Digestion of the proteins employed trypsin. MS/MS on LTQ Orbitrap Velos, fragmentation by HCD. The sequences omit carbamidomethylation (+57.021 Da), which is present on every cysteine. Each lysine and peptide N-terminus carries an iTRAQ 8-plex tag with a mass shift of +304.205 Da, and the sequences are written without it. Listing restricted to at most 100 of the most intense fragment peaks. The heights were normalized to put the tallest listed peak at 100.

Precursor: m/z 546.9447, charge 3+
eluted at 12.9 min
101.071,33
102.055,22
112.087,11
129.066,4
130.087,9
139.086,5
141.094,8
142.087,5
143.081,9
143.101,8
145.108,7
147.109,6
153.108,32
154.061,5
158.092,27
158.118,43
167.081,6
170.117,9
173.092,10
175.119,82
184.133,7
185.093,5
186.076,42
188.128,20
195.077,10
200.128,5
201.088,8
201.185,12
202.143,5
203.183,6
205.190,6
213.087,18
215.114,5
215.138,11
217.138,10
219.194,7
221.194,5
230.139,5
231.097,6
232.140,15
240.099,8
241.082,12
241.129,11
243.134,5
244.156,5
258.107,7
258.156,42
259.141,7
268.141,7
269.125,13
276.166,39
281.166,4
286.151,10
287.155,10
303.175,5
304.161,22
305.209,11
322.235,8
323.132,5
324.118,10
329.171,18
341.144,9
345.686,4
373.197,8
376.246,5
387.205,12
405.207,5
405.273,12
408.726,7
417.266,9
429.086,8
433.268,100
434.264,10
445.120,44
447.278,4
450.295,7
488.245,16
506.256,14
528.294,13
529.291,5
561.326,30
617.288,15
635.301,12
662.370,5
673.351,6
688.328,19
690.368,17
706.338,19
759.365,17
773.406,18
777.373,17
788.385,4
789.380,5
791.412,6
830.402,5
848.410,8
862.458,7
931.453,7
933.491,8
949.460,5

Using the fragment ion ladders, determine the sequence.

The 3+ precursor ion, m/z 546.9447, has neutral mass 1637.812 Da.

y series from the C-terminal end, starting value H2O + H+ (19.018):
y1 175.119: +156.101 = R
y2 276.166: +101.047 = T
y3 405.207: +129.041 = E
y4 506.256: +101.049 = T
y5 635.301: +129.045 = E
y6 706.338: +71.037 = A
y7 777.373: +71.035 = A
y8 848.410: +71.037 = A
y9 949.460: +101.050 = T
Remainder from the last y ion to MH+: 689.36 = a gap (residues unknown)

b series from the N-terminal end, starting value H+ (1.007):
b1 433.268: +432.261 = Q with the terminal +304.21
b2 561.326: +128.058 = Q
b3 690.368: +129.042 = E
b4 791.412: +101.044 = T
b5 862.458: +71.046 = A
b6 933.491: +71.033 = A

The peptide in the match is QQETAAAETETR, at 1637.816 Da by calculation.

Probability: 0.99
Peak identities: 433.27 -> b1, 175.12 -> y1, 258.16 -> y2-H2O, 276.17 -> y2, 101.07 -> immonium Q, 561.33 -> b2, 158.09 -> y1-NH3, 102.06 -> immonium E, 688.33 -> y6-H2O, 706.34 -> y6, 773.41 -> b4-H2O, 213.09 -> int. ET-H2O, 759.37 -> y7-H2O, 690.37 -> b3, 777.37 -> y7, 488.25 -> y4-H2O, 617.29 -> y5-H2O, 506.26 -> y4, 387.21 -> y3-H2O, 635.30 -> y5, 405.27 -> a1, 305.21 -> whole tag, 112.09 -> immonium R-NH3, 173.09 -> int. TA, 434.26 -> b1 13C, 143.08 -> int. AA, 933.49 -> b6, 240.10 -> int. QE-H2O, 848.41 -> y8, 201.09 -> int. AE, 862.46 -> b5, 259.14 -> y2-NH3, 931.45 -> y9-H2O, 258.11 -> int. QE, 231.10 -> int. ET, 791.41 -> b4, 673.35 -> b3-NH3, 405.21 -> y3, 662.37 -> a3, 949.46 -> y9, 830.40 -> y8-H2O